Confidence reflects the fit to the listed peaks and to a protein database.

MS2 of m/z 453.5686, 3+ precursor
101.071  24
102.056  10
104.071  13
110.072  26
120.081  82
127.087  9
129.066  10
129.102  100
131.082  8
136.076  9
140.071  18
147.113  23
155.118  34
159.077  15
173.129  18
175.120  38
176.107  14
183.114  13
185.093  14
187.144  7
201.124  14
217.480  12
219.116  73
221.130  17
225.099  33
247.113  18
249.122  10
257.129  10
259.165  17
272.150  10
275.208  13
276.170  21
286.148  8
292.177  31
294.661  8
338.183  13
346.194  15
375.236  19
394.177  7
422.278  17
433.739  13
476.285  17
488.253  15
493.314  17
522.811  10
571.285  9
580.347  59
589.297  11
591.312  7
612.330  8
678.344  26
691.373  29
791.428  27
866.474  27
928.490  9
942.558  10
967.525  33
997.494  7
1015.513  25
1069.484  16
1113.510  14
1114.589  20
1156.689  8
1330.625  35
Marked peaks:
mz,ion
175.12,y1
375.24,y3
476.29,y4
591.31,y5
678.34,y6
791.43,y7
928.49,y8
1015.51,y9
102.06,a1
110.07,imm H
Possible identities:
1. ETLSHLSDTTVR	99%
Formula: C56H95N17O22
Calculated mass: 1357.6838 Da
Precursor mass error: +0.2 ppm
Matched intensity: 16%
Source protein: X-ray radiation resistance-associated protein 1 (XRRA1, Q6P2D8)
Protein's organism: Homo sapiens
Measured neutral mass: 1357.684 Da
Residues whose order the peaks leave open: E1-L3, T10-V11

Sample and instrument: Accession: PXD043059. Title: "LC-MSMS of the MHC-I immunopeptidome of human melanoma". Organism: Homo sapiens. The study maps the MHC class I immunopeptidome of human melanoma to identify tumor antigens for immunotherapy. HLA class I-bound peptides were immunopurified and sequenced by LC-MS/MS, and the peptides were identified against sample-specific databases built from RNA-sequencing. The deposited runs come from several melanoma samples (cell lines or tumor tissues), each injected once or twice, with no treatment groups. Recorded for this sample: extract: MHC class I immunoprecipitated peptides. Which protease was used? None; the peptides were measured undigested. The instrument used was orbitrap.